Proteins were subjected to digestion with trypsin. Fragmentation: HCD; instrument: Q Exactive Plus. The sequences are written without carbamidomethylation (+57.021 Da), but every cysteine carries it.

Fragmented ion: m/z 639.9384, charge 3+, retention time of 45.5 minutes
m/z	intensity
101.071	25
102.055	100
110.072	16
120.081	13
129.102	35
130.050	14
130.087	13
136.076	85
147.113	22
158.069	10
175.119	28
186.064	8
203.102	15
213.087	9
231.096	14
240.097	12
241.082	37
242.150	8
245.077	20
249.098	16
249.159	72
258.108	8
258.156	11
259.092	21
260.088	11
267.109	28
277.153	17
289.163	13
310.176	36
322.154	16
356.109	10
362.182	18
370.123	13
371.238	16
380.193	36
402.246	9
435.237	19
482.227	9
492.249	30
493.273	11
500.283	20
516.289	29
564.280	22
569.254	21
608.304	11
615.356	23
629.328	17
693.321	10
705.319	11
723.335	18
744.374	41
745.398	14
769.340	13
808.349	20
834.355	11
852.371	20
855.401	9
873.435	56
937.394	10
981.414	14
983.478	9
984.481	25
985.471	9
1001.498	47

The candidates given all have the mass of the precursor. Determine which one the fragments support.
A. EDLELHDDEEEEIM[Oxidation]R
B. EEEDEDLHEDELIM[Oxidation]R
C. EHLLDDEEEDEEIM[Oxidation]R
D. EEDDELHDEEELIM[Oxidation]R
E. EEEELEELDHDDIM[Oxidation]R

Option C. The number of matched b and y ions is 7 for A, 4 for B, 14 for C, 4 for D and 4 for E.

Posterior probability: 99%
Assigned peaks: 175.119 (y1); 322.154 (y2); 435.237 (y3); 564.280 (y4); 693.321 (y5); 808.349 (y6); 937.394 (y7); 267.109 (b2); 380.193 (b3); 493.273 (b4); 608.304 (b5); 723.335 (b6); 852.371 (b7); 981.414 (b8); 258.156 (y2-CH4SO); 371.238 (y3-CH4SO); 500.283 (y4-CH4SO); 629.328 (y5-CH4SO); 249.098 (b2-H2O); 362.182 (b3-H2O); 705.319 (b6-H2O); 834.355 (b7-H2O); 102.055 (a1); 110.072 (imm(H))